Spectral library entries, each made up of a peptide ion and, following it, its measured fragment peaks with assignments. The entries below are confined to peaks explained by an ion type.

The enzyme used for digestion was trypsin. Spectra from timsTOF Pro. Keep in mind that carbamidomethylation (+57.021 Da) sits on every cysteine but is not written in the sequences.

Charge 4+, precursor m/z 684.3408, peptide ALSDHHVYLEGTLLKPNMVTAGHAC
243.133 = 193 int(LE)
277.152 = 168 int(YL)
288.118 = 109 int(EGT)
401.203 = 115 int(LEGT)
442.210 = 174 int(PNMV)
444.172 = 292 y4
462.218 = 442 b8++
515.205 = 403 y5
520.721 = 129 y10-NH3++
524.239 = 126 b5
593.279 = 225 y11++
633.313 = 159 a6
643.302 = 224 b6-H2O
661.299 = 521 b6
715.318 = 344 y7
760.374 = 1000 b7
897.952 = 350 y17-NH3++
923.437 = 428 b8
1036.519 = 619 b9
1057.453 = 619 y10
1411.716 = 235 y13
1512.762 = 246 y14
1680.798 = 217 y16-H2O
1811.916 = 488 y17
Chance of being right: 99%

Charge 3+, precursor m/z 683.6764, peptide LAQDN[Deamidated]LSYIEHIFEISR
244.092 = 53 int(QD)
313.192 = 49 b3
315.131 = 40 int(AQD)
430.152 = 70 int(AQDN[Deamidated])
451.243 = 76 y7++
472.201 = 75 int(QDN[Deamidated]L)
504.285 = 48 y4
506.768 = 47 y8-H2O++
515.775 = 53 y8++
572.308 = 60 y9++
651.347 = 364 y5
688.845 = 50 y11-NH3++
697.354 = 71 y11++
753.898 = 69 y12++
764.431 = 205 y6
860.425 = 70 y14-NH3++
901.481 = 75 y7
932.947 = 39 y15++
1030.536 = 118 y8
1306.673 = 216 y10
1736.843 = 1000 y14
1846.898 = 411 y15-H2O
1935.920 = 344 y16
Chance of being right: 85%
Next best: LAQ[Deamidated]DNLSYIEHIFEISR [5%]